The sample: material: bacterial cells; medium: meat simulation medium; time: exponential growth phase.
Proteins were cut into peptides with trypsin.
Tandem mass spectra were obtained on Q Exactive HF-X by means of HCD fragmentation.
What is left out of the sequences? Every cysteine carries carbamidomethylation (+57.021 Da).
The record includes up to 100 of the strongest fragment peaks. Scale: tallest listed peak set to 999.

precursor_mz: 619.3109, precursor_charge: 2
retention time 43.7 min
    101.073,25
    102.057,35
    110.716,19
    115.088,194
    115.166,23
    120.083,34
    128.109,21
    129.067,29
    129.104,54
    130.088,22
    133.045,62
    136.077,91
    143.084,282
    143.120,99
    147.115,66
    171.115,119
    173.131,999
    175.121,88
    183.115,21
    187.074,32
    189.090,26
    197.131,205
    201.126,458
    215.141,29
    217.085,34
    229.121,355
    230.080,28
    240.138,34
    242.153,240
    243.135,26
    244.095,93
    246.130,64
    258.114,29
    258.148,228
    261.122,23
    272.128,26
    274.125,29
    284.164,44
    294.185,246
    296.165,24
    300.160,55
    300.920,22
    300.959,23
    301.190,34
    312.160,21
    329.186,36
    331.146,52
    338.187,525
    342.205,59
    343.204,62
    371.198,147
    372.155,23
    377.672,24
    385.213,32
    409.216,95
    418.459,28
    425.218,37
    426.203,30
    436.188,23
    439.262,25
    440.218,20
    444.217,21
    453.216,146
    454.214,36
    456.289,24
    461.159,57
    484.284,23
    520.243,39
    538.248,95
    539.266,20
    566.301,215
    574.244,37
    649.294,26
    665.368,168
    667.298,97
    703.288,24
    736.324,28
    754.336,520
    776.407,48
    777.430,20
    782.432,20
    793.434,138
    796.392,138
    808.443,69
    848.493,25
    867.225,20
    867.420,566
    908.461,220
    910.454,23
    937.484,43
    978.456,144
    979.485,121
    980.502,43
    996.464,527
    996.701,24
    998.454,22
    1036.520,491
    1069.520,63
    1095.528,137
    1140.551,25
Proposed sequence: AAVELSEEDFK (secure)
Modified residues: none; Theoretical neutral mass: 1236.5874 Da; Precursor mass error: +16.0 ppm; Share of listed intensity explained: 37%; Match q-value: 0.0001; From protein: Rhodanese-like domain-containing protein (RAK27_06245, A0AAW9JP61); Location: 34-44; Organism: Carnobacterium maltaromaticum; Measured neutral mass: 1236.607 Da; Order not shown by the fragments: none
Assignments: imm. E = 102.057, a2 = 115.088, imm. F = 120.083, y1-H2O = 129.104, y1-NH3 = 130.088, b2 = 143.084, y1 = 147.115, b3 = 242.153, y2 = 294.185, internal-AVE = 300.160, internal-VEL = 342.205, a4 = 343.204, b4 = 371.198, y6(2+) = 377.672, y3 = 409.216, a5 = 456.289, internal-SEED = 461.159, b5 = 484.284, y4-H2O = 520.243, y9-H2O(2+) = 539.266, y5-H2O = 649.294, y5 = 667.298, y6-H2O = 736.324, y6 = 754.336, y7 = 867.420, y8-H2O = 978.456, y8 = 996.464, y9 = 1095.528
Probably co-isolated: SLGADQVIDYR, 2+, precursor 618.82. Ions: y1 = 175.121, b2 = 201.126, b3 = 258.148, b4 = 329.186, y2 = 338.187, b5 = 444.217, y3 = 453.216, y4 = 566.301, y5 = 665.368, y6 = 793.434, y7 = 908.461, y9 = 1036.520